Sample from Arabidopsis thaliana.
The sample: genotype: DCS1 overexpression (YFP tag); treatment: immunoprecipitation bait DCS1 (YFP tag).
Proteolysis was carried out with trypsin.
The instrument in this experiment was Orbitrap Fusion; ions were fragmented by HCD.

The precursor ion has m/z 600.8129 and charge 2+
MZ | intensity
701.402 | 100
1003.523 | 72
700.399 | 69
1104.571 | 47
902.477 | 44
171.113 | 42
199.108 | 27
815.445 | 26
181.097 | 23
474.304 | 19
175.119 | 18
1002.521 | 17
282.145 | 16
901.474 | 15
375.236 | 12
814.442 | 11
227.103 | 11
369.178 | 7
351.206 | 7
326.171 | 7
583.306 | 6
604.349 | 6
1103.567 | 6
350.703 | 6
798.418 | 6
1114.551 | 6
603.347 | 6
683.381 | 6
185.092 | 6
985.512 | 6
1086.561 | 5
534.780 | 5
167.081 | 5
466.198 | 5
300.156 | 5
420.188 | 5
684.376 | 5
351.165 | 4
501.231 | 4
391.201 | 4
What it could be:
- PTTSNPEVSIR (prob. 99%)
Modifications: none; Formula: C50H85N15O19; Calculated monoisotopic mass: 1199.6146 Da; Mass error: -2.8 ppm; Bond coverage: 9 of 10; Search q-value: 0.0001; Organism: Arabidopsis thaliana; Observed mass: 1199.611 Da; Cleavage: one end was not made by the enzyme; Order not fixed by the main ion series: S9-I10
Peak assignments:
700.399  y6+
171.113  a2+
199.108  b2+
181.097  b2-H2O+
474.304  y4+
175.119  y1+
1002.521  y9+
282.145  b3-H2O+
901.474  y8+
375.236  y3+
814.442  y7+
227.103  int. PE
369.178  b4-H2O+
326.171  int. PEV
1103.567  y10+
350.703  y6++
603.347  y5+
300.156  b3+
501.231  b5+